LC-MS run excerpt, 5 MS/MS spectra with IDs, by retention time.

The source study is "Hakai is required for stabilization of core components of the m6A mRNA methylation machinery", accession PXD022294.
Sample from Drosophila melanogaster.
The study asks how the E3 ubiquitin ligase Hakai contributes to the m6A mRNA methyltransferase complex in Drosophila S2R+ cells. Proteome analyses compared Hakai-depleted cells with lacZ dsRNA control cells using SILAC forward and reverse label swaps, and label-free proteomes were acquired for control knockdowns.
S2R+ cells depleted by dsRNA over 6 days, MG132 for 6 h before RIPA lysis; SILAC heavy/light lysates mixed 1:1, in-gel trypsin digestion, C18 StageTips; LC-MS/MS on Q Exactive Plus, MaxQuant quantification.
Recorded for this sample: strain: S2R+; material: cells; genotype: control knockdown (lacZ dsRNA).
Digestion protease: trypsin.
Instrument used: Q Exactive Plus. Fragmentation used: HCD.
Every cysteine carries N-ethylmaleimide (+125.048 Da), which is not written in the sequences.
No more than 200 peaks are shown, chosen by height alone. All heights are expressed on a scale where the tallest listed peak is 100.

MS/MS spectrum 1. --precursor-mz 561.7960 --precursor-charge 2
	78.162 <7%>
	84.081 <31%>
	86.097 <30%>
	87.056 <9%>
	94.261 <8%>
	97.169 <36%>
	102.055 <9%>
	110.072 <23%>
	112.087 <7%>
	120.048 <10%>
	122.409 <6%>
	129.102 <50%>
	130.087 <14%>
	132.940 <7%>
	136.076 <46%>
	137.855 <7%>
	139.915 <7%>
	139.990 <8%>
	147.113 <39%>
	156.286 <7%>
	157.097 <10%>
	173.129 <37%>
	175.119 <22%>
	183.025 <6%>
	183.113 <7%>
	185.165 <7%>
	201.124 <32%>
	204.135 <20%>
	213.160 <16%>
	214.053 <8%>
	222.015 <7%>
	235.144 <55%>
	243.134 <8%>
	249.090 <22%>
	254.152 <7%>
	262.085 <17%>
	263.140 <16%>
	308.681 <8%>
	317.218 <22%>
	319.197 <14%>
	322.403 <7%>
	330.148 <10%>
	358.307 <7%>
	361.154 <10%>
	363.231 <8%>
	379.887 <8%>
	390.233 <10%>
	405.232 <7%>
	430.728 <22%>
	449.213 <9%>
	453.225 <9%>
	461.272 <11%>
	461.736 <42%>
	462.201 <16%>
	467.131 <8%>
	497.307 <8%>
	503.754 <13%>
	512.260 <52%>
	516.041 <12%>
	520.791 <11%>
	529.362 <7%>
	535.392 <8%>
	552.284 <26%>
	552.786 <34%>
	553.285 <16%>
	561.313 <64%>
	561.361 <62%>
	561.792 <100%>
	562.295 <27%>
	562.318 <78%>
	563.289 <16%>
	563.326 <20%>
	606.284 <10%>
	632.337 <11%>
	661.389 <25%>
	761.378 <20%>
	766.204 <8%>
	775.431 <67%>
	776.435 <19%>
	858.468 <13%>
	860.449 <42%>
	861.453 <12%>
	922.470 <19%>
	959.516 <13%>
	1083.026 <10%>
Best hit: VTM[Oxidation]NVTAATAK
Confidence: near certain
Marked peaks: 84.081 immonium K-NH3, 87.056 immonium N, 129.102 y1-H2O, 130.087 y1-NH3, 147.113 y1, 173.129 a2, 183.113 b2-H2O, 201.124 b2, 319.197 y3, 330.148 b3-H2O, 361.154 int. M[Oxidation]NV, 390.233 y4, 453.225 y9-NH3(2+), 461.272 y5, 461.736 y9(2+), 462.201 b4, 512.260 y10(2+), 552.786 prec-H2O(2+), 553.285 prec-H2O(2+) 13C, 561.792 prec(2+), 562.295 prec(2+) 13C, 661.389 y7, 775.431 y8, 776.435 y8 13C, 858.468 y9-CH4SO, 922.470 y9, 959.516 y10-CH4SO

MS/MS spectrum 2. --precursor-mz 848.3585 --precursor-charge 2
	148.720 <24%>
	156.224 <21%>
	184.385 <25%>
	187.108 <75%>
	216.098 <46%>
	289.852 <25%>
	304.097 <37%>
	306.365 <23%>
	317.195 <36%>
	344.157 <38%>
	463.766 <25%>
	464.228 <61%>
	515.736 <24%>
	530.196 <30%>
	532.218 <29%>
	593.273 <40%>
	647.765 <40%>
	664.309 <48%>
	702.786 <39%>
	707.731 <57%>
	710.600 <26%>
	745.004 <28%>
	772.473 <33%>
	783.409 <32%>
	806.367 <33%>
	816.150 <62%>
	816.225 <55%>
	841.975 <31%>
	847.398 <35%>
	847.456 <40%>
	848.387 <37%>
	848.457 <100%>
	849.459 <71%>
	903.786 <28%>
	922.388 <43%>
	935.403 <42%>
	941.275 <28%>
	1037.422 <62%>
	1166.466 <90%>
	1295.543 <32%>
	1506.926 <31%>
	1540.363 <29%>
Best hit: SVSQQEDEEAEM[Oxidation]AAR
Confidence: near certain
Marked peaks: 187.108 b2, 317.195 y3, 344.157 int. SQQ, 464.228 y4, 593.273 y5, 647.765 y11(2+), 664.309 y6, 702.786 y12-H2O(2+), 922.388 y8, 1037.422 y9, 1166.466 y10

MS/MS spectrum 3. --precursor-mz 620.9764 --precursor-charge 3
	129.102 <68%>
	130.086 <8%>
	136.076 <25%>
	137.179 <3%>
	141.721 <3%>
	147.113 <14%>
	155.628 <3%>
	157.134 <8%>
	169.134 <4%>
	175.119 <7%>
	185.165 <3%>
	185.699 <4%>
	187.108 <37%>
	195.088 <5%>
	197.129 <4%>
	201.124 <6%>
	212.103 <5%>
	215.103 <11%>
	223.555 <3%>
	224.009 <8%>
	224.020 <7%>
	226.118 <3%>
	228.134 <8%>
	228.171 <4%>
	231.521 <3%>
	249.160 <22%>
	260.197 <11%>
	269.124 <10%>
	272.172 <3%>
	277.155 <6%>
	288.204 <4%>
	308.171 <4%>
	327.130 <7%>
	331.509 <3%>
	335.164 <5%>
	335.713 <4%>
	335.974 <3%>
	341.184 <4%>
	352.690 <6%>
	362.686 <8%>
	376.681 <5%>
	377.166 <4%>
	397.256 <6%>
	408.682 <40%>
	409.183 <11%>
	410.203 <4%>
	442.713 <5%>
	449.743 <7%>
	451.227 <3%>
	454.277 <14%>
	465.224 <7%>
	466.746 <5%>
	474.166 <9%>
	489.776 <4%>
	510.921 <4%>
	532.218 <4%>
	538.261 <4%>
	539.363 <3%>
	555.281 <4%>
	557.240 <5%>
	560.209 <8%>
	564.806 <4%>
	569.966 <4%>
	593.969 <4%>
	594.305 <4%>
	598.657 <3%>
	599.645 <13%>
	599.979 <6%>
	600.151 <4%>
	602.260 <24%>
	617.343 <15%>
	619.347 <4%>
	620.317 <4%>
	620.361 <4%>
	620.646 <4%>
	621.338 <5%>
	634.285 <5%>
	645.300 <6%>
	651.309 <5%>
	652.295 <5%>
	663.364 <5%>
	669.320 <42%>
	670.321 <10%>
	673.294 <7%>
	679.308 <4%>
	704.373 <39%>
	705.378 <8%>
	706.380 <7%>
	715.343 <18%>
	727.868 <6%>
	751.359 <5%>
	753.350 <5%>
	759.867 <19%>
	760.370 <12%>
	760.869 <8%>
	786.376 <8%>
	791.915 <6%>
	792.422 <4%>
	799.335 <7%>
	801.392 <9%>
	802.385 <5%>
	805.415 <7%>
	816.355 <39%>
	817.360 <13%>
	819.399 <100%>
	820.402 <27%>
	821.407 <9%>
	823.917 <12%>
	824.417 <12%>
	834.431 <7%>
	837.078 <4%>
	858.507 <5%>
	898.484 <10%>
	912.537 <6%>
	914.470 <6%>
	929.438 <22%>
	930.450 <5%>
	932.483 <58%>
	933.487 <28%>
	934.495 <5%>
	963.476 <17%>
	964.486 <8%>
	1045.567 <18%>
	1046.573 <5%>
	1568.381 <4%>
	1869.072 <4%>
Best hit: DVKPDNM[Oxidation]LLDSYGHLK
Confidence: near certain
Marked peaks: 129.102 y1-H2O, 130.086 y1-NH3, 136.076 immonium Y, 147.113 y1, 187.108 a2, 195.088 int. GH, 215.103 b2, 228.171 int. VK, 260.197 y2, 308.171 int. GHL, 327.130 int. PDN, 335.164 b6(2+), 341.184 int. KPD, 352.690 y6(2+), 397.256 y3, 408.682 b7(2+), 409.183 b7(2+) 13C, 410.203 y7(2+), 454.277 y4, 465.224 b8(2+), 466.746 y8(2+), 474.166 int. PDNM[Oxidation], 555.281 b5, 599.645 prec-CH4SO(3+), 599.979 prec-CH4SO(3+) 13C, 617.343 y5, 651.309 b6-H2O, 652.295 b6-NH3, 669.320 b6, 670.321 b6 13C, 704.373 y6, 705.378 y6 13C, 706.380 y6 13C2, 727.868 y13-CH4SO(2+), 751.359 y13-NH3(2+), 759.867 y13(2+), 760.370 y13(2+) 13C, 760.869 y13(2+) 13C2, 791.915 y14-CH4SO(2+), 792.422 y14-CH4SO(2+) 13C, 799.335 b7-NH3, 801.392 y7-H2O, 816.355 b7, 817.360 b7 13C, 819.399 y7, 820.402 y7 13C, 821.407 y7 13C2, 823.917 y14(2+), 824.417 y14(2+) 13C, 914.470 y8-H2O, 929.438 b8, 930.450 b8 13C, 932.483 y8, 933.487 y8 13C, 934.495 y8 13C2, 1045.567 y9, 1046.573 y9 13C

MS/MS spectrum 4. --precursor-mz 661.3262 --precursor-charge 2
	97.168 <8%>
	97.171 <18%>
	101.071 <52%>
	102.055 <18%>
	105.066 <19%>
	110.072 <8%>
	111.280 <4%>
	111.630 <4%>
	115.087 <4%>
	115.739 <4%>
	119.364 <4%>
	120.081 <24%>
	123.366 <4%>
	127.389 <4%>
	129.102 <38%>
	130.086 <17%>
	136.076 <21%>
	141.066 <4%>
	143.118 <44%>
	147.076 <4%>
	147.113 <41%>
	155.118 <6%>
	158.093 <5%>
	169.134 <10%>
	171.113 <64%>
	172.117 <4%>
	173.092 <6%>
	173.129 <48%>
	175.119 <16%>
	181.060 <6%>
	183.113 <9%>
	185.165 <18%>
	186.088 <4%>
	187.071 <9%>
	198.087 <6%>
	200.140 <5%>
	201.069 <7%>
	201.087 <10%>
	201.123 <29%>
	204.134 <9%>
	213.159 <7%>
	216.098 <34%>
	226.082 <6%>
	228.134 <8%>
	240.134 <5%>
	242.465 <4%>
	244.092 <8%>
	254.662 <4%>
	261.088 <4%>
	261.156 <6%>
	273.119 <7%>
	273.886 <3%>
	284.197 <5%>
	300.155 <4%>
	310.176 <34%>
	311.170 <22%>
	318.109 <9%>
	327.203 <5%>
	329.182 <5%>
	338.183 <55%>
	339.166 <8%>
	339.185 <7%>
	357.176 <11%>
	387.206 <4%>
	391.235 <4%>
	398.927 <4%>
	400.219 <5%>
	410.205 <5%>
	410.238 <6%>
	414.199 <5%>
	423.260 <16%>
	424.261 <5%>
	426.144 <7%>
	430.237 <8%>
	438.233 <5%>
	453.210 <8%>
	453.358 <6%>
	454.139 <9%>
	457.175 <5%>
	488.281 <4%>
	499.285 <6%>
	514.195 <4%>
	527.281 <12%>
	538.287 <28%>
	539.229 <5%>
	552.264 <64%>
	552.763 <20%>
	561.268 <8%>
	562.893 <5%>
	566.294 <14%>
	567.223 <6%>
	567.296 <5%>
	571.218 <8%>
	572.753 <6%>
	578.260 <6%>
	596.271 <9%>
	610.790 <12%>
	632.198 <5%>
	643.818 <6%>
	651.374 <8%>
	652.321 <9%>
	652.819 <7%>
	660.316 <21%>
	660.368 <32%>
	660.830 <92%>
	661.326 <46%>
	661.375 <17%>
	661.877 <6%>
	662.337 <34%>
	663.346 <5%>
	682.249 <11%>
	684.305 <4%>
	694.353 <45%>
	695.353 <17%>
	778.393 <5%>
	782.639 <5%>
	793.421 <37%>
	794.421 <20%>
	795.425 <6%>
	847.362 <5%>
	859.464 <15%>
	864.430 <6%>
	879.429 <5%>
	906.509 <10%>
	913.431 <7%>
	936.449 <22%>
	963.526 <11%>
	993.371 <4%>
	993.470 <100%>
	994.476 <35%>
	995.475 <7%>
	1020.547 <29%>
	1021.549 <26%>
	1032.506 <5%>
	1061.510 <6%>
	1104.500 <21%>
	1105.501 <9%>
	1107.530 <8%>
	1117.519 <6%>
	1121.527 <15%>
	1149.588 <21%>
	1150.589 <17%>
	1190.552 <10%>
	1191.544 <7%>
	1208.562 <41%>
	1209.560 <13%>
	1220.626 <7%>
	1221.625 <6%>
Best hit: ISQGGCIDIYK
Confidence: near certain
Marked peaks: 101.071 immonium Q, 129.102 y1-H2O, 130.086 y1-NH3, 136.076 immonium Y, 147.113 y1, 173.129 a2, 183.113 b2-H2O, 201.123 b2, 273.119 int. SQG, 310.176 y2, 311.170 b3-H2O, 329.182 b3, 423.260 y3, 424.261 y3 13C, 457.175 int. CID, 514.195 int. GCID, 538.287 y4, 552.264 y9-H2O(2+), 552.763 y9-H2O(2+) 13C, 561.268 y9(2+), 596.271 y10-NH3(2+), 651.374 y5, 652.321 prec-H2O(2+), 652.819 prec-H2O(2+) 13C, 661.326 prec(2+), 879.429 y6, 936.449 y7, 993.470 y8, 994.476 y8 13C, 995.475 y8 13C2, 1104.500 y9-NH3, 1105.501 y9-NH3 13C, 1121.527 y9, 1190.552 y10-H2O, 1208.562 y10, 1209.560 y10 13C
Probable second peptide in the scan: VAEGGLVQLDYR, 2+, precursor 660.35. Ions: 171.113 b2, 175.119 y1, 300.155 b3, 338.183 y2, 357.176 b4, 414.199 b5, 453.210 y3, 527.281 b6, 566.294 y4, 694.353 y5, 793.421 y6, 906.509 y7, 963.526 y8, 1020.547 y9, 1149.588 y10, 1220.626 y11

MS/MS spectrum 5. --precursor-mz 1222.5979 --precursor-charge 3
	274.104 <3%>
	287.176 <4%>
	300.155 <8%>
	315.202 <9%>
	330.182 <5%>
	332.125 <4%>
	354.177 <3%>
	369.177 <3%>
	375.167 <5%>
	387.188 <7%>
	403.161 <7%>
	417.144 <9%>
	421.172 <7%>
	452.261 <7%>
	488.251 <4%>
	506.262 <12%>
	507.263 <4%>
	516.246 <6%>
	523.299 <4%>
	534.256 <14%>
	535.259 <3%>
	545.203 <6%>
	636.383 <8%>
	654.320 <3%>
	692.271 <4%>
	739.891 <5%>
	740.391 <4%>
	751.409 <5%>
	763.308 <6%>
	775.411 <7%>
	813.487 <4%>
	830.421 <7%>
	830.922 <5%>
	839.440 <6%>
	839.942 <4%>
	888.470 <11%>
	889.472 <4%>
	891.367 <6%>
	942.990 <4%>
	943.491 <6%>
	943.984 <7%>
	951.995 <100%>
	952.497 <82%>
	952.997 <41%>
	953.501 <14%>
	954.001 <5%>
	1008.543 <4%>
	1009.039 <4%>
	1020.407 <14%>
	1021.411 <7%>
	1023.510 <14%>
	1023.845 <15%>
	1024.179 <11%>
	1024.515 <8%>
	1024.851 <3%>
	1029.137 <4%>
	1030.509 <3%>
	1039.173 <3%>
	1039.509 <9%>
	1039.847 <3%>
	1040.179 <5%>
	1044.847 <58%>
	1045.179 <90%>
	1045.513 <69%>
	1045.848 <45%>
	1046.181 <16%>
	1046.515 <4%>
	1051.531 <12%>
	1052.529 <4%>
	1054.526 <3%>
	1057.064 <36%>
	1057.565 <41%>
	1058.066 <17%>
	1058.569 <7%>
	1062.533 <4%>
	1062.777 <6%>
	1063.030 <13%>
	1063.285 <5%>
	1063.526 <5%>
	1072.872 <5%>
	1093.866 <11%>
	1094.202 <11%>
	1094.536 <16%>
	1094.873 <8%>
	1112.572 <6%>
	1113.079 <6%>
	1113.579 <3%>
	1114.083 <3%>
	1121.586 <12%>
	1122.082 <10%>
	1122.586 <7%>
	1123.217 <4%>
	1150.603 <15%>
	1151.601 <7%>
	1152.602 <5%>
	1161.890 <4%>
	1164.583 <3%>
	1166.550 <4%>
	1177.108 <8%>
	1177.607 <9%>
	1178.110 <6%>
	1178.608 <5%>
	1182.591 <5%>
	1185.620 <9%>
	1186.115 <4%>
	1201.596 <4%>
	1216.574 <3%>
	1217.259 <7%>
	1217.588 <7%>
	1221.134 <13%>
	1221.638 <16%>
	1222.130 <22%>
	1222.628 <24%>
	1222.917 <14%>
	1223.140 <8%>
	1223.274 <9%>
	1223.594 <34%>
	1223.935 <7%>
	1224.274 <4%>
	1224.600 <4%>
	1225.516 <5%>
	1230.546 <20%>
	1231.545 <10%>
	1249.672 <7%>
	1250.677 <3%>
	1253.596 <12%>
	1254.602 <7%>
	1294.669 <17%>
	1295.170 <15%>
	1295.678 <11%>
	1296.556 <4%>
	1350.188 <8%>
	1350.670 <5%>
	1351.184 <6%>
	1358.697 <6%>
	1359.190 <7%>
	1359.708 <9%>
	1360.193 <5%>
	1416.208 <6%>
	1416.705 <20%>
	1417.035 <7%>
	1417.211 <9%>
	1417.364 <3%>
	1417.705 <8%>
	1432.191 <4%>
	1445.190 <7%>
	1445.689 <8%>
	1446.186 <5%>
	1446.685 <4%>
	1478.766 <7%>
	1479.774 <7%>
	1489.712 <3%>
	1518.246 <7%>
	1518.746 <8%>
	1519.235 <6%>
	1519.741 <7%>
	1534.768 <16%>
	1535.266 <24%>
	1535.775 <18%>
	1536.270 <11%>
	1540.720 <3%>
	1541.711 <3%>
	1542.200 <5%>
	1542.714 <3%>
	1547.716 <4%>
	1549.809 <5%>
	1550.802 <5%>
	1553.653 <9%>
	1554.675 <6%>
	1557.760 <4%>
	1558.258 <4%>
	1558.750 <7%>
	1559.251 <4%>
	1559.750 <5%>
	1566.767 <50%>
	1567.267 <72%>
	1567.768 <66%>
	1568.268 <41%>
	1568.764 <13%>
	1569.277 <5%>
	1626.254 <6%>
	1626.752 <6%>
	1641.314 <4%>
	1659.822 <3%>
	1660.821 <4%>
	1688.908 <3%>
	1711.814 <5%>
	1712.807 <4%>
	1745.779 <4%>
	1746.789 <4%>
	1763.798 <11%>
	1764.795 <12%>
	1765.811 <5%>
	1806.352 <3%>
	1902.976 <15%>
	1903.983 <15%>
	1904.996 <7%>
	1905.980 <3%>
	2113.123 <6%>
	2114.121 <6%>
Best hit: IADSFPGM[Oxidation]DQFAQEPIPQQATQVVYHDLAHAPK
Confidence: near certain
Marked peaks: 274.104 int. ADS, 300.155 b3, 315.202 y3, 354.177 int. PQQ, 369.177 b4-H2O, 387.188 b4, 417.144 int. PGM[Oxidation]D, 421.172 int. ADSF, 452.261 y4, 506.262 a5, 507.263 a5 13C, 516.246 b5-H2O, 523.299 y5, 534.256 b5, 535.259 b5 13C, 545.203 int. PGM[Oxidation]DQ, 636.383 y6, 654.320 int. PQQATQ, 692.271 int. PGM[Oxidation]DQF, 739.891 y13(2+), 740.391 y13(2+) 13C, 751.409 y7, 775.411 y14(2+), 839.440 y15(2+), 839.942 y15(2+) 13C, 888.470 y8, 889.472 y8 13C, 942.990 y17-H2O(2+), 943.491 y17-NH3(2+), 951.995 y17(2+), 952.497 y17(2+) 13C, 952.997 y17(2+) 13C2, 953.501 y17(2+) 13C3, 1008.543 y18(2+), 1009.039 y18(2+) 13C, 1051.531 y9, 1052.529 y9 13C, 1057.064 y19(2+), 1057.565 y19(2+) 13C, 1058.066 y19(2+) 13C2, 1058.569 y19(2+) 13C3, 1112.572 y20-H2O(2+), 1113.079 y20-H2O(2+) 13C, 1113.579 y20-H2O(2+) 13C2, 1114.083 y20-H2O(2+) 13C3, 1121.586 y20(2+), 1122.082 y20(2+) 13C, 1122.586 y20(2+) 13C2, 1150.603 y10, 1151.601 y10 13C, 1152.602 y10 13C2, 1177.108 y21-NH3(2+), 1177.607 y21-NH3(2+) 13C, 1178.110 y21-NH3(2+) 13C2, 1178.608 y21-NH3(2+) 13C3, 1185.620 y21(2+), 1186.115 y21(2+) 13C, 1225.516 b11, 1249.672 y11, 1250.677 y11 13C, 1294.669 y23(2+), 1295.170 y23(2+) 13C, 1295.678 y23(2+) 13C2, 1296.556 b12, 1350.188 y24-NH3(2+), 1358.697 y24(2+), 1359.190 y24(2+) 13C, 1416.208 y25(2+), 1416.705 y25(2+) 13C, 1417.211 y25(2+) 13C2, 1417.705 y25(2+) 13C3, 1478.766 y13, 1479.774 y13 13C, 1518.246 y27(2+), 1518.746 y27(2+) 13C, 1519.235 y27(2+) 13C2, 1519.741 y27(2+) 13C3, 1534.768 y28-CH4SO(2+), 1535.266 y28-CH4SO(2+) 13C, 1535.775 y28-CH4SO(2+) 13C2, 1536.270 y28-CH4SO(2+) 13C3, 1549.809 y14, 1550.802 y14 13C, 1553.653 b14, 1557.760 y28-H2O(2+), 1558.258 y28-H2O(2+) 13C, 1558.750 y28-H2O(2+) 13C2, 1559.251 y28-H2O(2+) 13C3, 1566.767 y28(2+), 1567.267 y28(2+) 13C, 1567.768 y28(2+) 13C2, 1568.268 y28(2+) 13C3, 1711.814 b31(2+), 1745.779 b16-H2O, 1746.789 b16-H2O 13C, 1763.798 b16, 1764.795 b16 13C, 1765.811 b16 13C2, 1902.976 y17, 1903.983 y17 13C, 1904.996 y17 13C2, 2113.123 y19, 2114.121 y19 13C